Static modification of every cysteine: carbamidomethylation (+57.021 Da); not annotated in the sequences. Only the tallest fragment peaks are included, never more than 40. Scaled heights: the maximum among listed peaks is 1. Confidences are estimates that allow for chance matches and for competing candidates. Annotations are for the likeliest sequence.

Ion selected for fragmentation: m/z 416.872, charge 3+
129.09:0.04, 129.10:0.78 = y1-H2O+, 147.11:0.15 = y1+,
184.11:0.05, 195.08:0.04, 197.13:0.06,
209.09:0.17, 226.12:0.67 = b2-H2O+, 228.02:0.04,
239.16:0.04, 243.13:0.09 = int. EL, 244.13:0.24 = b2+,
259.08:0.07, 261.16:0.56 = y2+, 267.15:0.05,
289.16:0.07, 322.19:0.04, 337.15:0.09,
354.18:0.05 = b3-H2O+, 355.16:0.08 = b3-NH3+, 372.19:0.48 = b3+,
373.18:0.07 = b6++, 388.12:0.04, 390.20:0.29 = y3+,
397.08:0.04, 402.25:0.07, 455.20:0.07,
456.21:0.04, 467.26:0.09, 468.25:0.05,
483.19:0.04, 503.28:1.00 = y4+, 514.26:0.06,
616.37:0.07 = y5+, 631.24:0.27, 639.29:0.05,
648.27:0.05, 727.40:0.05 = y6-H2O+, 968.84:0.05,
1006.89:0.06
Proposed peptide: DKQMELLENK at M+1
Conf.: medium, 70%
Other contenders: DKQ[Deamidated]MELLENK (very low, 15%)
The extra dalton could be deamidation or an isotope peak.
Source protein: Protein HTATIP2 (HTATIP2, Q9BUP3)

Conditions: Species of origin: Homo sapiens. The peptides result from digestion with trypsin. Fragmentation used: HCD.